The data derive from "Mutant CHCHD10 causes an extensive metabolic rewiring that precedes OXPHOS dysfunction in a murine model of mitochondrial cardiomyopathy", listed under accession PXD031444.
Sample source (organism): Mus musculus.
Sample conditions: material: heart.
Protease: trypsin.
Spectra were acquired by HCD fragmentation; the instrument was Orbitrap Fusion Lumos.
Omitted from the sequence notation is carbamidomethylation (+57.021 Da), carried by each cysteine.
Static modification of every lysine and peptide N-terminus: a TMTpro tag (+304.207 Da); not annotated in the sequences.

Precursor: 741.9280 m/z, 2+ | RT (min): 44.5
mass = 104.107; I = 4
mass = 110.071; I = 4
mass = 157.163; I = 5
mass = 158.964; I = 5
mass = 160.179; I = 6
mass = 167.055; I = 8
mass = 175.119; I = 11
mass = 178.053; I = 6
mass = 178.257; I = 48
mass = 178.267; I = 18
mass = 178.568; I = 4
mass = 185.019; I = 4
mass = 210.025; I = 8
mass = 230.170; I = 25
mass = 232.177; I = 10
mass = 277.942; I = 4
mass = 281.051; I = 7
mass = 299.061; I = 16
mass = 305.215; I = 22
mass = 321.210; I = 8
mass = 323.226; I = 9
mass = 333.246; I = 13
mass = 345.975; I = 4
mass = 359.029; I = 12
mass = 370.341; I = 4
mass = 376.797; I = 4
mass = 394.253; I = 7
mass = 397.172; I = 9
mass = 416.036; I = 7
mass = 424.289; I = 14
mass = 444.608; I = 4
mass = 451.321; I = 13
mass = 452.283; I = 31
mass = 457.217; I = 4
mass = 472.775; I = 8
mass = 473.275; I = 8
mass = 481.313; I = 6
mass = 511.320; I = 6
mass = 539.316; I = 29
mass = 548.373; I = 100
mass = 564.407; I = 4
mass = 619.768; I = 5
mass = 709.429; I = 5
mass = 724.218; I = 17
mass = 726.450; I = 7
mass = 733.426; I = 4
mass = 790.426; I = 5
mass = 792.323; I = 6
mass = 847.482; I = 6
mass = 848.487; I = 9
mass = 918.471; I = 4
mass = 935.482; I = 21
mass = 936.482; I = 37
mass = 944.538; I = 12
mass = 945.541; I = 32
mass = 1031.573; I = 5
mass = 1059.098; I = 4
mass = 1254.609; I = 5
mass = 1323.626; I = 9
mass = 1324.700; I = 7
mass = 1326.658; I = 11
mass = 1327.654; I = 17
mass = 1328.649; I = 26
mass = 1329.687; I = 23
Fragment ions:
mz,ion
451.321,y1 +K
548.373,y2 +P
847.482,y5 +PSD
944.538,y6 +P
472.775,y6++
1031.573,y7 +S
452.283,b1 +F
539.316,b2 +S
733.426,b4 +PP
935.482,b6 +SD
424.289,a1
511.320,a2
397.172,int(PPSD)
305.215,cleaved tag
473.275,y6++ iso1
Match: FSPPSDPK, 0.99
Modifications: only the fixed ones
Formula: C56[13C]14H109N11[15N]4O19
Precursor error: +2.6 ppm
Backbone bonds with an ion: 6 of 7
Observed mass: 1481.841 Da
Residues whose order the peaks leave open: S5-D6